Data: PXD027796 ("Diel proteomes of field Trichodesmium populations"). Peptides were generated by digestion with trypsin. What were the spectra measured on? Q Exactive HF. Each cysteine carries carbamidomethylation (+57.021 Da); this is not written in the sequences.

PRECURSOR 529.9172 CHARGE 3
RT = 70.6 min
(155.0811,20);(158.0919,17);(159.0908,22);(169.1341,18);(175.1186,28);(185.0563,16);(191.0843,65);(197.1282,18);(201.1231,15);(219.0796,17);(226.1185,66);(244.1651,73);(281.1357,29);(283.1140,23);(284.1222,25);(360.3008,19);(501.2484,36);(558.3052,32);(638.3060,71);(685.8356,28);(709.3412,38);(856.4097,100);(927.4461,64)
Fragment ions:
856.4097: y6
638.3060: y4
191.0843: a2
927.4461: y7
709.3412: y5
501.2484: y3
284.1222: b3-CH4SO
155.0811: b2-CH4SO
219.0796: b2
Putative IDs:
  M[Oxidation]AEANKAFAHYRY (secure, 99%)
Molecular formula: C71H102N20O20S; Error: -0.1 ppm; Bonds covered: 6 of 12; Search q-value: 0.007; Measured neutral mass: 1586.730 Da; Residues the ladder does not order: M1-A2, E3-K6, Y11-Y13